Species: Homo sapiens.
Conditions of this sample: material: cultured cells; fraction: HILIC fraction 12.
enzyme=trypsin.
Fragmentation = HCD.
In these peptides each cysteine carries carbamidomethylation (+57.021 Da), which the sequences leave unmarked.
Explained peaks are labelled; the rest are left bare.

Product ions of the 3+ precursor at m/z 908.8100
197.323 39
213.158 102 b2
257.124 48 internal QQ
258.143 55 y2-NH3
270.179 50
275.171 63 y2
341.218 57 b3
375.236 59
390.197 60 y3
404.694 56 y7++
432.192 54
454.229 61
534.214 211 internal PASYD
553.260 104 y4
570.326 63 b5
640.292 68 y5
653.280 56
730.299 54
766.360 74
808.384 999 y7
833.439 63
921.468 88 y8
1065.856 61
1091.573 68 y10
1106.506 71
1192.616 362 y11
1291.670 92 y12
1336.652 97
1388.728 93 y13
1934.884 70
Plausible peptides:
- LVQQTILCHQNPVTGLLPASYDQK as its M+1 isotope (0.75)
- LVQQTILCHQN[+0.9840]PVTGLLPASYDQK (0.05)
- LVQQTILCHQ[+0.9840]NPVTGLLPASYDQK (0.05)
Organism: Homo sapiens; Precursor neutral mass: 2723.408 Da (M+1 peak)